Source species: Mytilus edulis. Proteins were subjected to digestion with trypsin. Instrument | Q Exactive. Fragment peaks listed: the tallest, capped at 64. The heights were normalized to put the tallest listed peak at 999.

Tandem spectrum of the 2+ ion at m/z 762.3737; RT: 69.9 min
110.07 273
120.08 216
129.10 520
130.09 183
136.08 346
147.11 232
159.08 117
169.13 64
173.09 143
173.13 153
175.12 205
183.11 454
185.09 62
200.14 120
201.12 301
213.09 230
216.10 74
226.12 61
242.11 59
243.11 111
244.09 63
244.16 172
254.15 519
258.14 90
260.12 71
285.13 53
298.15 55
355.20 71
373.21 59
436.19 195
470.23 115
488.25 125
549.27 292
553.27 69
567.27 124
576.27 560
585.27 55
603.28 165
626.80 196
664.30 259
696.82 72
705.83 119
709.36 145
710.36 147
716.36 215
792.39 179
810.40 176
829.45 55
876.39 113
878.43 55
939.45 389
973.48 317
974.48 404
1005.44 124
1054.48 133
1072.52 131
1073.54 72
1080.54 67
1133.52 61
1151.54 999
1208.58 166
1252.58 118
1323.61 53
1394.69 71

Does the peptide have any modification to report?
Yes, carbamidomethylation on C11.

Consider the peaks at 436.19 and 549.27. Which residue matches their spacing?
Gap: 113.08 | Match: leucine or isoleucine (L/I) | Residue mass: 113.08

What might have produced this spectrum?
LSATPDFKDIC[Carbamidomethyl]EK (confidence 99%)

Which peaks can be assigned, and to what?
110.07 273 ?
120.08 216 F immonium
129.10 520 y1-18
130.09 183 y1-17
136.08 346 ?
147.11 232 y1
159.08 117 int(SA)
169.13 64 ?
173.09 143 int(AT)
173.13 153 a2
175.12 205 ?
183.11 454 b2-18
185.09 62 int(PD-28)
200.14 120 ?
201.12 301 b2
213.09 230 int(PD)
216.10 74 ?
226.12 61 ?
242.11 59 int(SAT-18)
243.11 111 ?
244.09 63 ?
244.16 172 a3
254.15 519 b3-18
258.14 90 y2-18
260.12 71 int(SAT)
285.13 53 ?
298.15 55 ?
355.20 71 b4-18
373.21 59 b4
436.19 195 y3
470.23 115 y7^2
488.25 125 b9^2
549.27 292 y4
553.27 69 ?
567.27 124 b6-18
576.27 560 y9^2
585.27 55 ?
603.28 165 int(PDFKD)
626.80 196 y10^2
664.30 259 y5
696.82 72 y12-18^2
705.83 119 y12^2
709.36 145 ?
710.36 147 ?
716.36 215 int(PDFKDI)
792.39 179 y6
810.40 176 ?
829.45 55 ?
876.39 113 ?
878.43 55 ?
939.45 389 y7
973.48 317 ?
974.48 404 ?
1005.44 124 ?
1054.48 133 y8
1072.52 131 ?
1073.54 72 ?
1080.54 67 ?
1133.52 61 y9-18
1151.54 999 y9
1208.58 166 ?
1252.58 118 y10
1323.61 53 y11
1394.69 71 ?

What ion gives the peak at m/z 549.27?
The ion observed at m/z 549.27 is y4. It represents the last 4 residues (ICEK), charge 1+.

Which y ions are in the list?
y1, y3, y4, y5, y6, y7, y8, y9, y10, y11 and y12.